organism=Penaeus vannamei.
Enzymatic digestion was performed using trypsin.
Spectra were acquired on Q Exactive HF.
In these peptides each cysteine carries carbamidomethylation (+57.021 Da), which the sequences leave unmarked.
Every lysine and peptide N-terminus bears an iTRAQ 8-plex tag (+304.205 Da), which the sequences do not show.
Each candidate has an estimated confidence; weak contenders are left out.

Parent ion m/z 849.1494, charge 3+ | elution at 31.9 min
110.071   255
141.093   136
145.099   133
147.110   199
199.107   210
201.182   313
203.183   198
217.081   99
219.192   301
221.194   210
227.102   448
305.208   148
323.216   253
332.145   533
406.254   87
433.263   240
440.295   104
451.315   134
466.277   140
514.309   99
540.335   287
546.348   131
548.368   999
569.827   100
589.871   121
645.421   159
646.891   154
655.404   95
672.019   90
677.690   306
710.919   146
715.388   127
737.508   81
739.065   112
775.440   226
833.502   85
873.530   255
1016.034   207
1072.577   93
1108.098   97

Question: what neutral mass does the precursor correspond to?
The calculation (m/z − 1.00728) × 3 returns 2544.426 Da.

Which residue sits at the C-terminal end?
K = lysine.

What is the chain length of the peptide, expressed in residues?
Peptide length = 15 residues.

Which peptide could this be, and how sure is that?
KAAAEVNQEYGLDPK
Est. probability: 0.99

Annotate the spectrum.
y1 at 451.315 | y2 at 548.368 | y5 at 833.502 | b1 at 737.508 | b3++ at 440.295 | b5++ at 540.335 | b6++ at 589.871 | b7++ at 646.891 | b8++ at 710.919 | b9++ at 775.440

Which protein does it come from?
fumarate hydratase (C7M84_014327, A0A3R7MKT2), residues 91 to 105.

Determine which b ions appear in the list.
b1, b3, b5, b6, b7, b8 and b9.

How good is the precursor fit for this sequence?
Error in ppm: -2.0 (calculated m/z 849.1511).